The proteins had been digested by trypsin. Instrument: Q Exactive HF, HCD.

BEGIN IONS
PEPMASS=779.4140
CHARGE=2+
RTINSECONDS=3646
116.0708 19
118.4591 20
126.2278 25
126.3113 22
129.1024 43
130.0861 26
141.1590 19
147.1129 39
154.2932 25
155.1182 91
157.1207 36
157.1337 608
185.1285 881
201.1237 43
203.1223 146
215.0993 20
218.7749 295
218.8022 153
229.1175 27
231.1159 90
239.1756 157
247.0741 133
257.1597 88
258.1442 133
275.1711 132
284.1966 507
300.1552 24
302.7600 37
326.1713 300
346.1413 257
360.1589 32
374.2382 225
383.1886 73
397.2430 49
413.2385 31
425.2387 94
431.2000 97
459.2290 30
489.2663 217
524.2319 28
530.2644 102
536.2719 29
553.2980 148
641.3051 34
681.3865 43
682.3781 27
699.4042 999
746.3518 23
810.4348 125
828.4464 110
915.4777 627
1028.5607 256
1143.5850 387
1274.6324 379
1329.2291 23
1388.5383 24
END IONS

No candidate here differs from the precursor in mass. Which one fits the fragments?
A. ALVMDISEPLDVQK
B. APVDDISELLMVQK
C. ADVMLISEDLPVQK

A; ALVMDISEPLDVQK. b and y ions matched to peaks: 13 for A, 4 for B and 8 for C.

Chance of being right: 99%
Annotation: {"y(1)+": 147.1129, "y(2)+": 275.1711, "y(3)+": 374.2382, "y(4)+": 489.2663, "y(6)+": 699.4042, "y(7)+": 828.4464, "y(8)+": 915.4777, "y(9)+": 1028.5607, "y(10)+": 1143.5850, "y(11)+": 1274.6324, "b(2)+": 185.1285, "b(3)+": 284.1966, "b(5)+": 530.2644, "y(1)-H2O+": 129.1024, "y(1)-NH3+": 130.0861, "y(2)-H2O+": 257.1597, "y(2)-NH3+": 258.1442, "y(6)-H2O+": 681.3865, "y(6)-NH3+": 682.3781, "y(7)-H2O+": 810.4348, "a(2)+": 157.1337, "internal IS": 201.1237, "internal VM-CO": 203.1223, "internal DI": 229.1175, "internal VM": 231.1159, "internal MD": 247.0741, "internal PLD": 326.1713, "internal VMD": 346.1413, "internal MDI": 360.1589, "internal PLDV": 425.2387, "internal LVMD": 459.2290, "internal PLDVQ": 553.2980}